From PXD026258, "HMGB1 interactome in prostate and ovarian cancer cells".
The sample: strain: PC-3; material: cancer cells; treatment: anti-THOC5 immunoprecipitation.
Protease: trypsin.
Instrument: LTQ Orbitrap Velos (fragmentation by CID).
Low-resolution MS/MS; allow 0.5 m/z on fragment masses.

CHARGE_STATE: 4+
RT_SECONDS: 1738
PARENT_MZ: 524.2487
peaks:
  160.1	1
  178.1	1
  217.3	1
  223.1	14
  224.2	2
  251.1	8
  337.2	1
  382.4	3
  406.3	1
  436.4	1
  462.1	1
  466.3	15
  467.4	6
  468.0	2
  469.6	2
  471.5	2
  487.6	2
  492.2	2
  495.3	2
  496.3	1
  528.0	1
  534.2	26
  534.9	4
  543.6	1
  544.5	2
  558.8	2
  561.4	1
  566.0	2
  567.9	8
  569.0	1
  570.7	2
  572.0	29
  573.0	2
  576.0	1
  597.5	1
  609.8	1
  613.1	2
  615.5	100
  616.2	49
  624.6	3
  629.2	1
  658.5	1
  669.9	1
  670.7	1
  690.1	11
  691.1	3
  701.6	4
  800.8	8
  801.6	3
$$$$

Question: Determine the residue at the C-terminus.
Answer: Arginine (R).

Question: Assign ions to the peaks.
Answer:
mz,ion
223.1,a2
251.1,b2
382.4,b3
466.3,y4
467.4,y4 isotope
495.3,b4
534.2,y13+++
572.0,y14+++
615.5,y15+++
616.2,b10-H2O++ or b10-NH3++
800.8,y13++

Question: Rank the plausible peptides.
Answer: SYMIPENEFHHKDPPPR (prob. 0.98)

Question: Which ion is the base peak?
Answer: The ion observed at m/z 615.5 is y15+++. It represents the last 15 residues (MIPENEFHHKDPPPR), charge 3+.

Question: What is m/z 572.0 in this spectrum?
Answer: For m/z 572.0, the assignment is y14+++: the last 14 residues (IPENEFHHKDPPPR), charge 3+.